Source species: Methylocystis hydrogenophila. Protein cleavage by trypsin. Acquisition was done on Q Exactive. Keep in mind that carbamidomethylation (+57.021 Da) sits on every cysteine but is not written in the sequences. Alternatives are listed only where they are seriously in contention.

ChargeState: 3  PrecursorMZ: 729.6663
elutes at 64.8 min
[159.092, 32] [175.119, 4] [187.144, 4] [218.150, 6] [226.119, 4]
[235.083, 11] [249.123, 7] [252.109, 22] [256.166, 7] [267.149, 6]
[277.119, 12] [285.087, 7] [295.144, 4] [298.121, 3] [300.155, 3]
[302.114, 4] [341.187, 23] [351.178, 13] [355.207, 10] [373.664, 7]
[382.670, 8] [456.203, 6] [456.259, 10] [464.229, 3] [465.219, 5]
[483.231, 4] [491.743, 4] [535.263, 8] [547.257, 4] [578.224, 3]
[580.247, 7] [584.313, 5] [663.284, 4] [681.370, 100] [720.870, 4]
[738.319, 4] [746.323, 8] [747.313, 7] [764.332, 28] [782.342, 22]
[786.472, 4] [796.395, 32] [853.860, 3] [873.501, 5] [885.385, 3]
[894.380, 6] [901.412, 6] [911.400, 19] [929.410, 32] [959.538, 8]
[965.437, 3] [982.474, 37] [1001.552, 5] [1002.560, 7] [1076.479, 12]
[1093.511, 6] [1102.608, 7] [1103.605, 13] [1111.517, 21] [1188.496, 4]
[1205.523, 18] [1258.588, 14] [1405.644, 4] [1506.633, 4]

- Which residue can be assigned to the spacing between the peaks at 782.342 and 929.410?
  The gap amounts to 147.068; the matching residue is phenylalanine (F) at residue mass 147.068.

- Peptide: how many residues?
  It contains 18 residues.

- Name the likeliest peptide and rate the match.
  NHVNDTTFFEWDPQTHAK
Probability correct: 98%
Not ruled out: none

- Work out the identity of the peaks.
  218.150,y2+
355.207,y3+
456.259,y4+
584.313,y5+
681.370,y6+
341.187,y6++
796.395,y7+
982.474,y8+
491.743,y8++
1111.517,y9+
1258.588,y10+
1405.644,y11+
252.109,b2+
351.178,b3+
465.219,b4+
580.247,b5+
782.342,b7+
929.410,b8+
1076.479,b9+
1205.523,b10+
1506.633,b12+
483.231,y8-NH3++
1093.511,y9-H2O+
547.257,y9-H2O++
235.083,b2-NH3+
663.284,b6-H2O+
764.332,b7-H2O+
382.670,b7-H2O++
911.400,b8-H2O+
456.203,b8-H2O++
1188.496,b10-NH3+
901.412,a8+
226.119,internal PQ
249.123,internal TF
267.149,internal FF-CO
277.119,internal FE
295.144,internal FF
302.114,internal WD
535.263,internal PQTHA
578.224,internal FEWD
159.092,Imm-W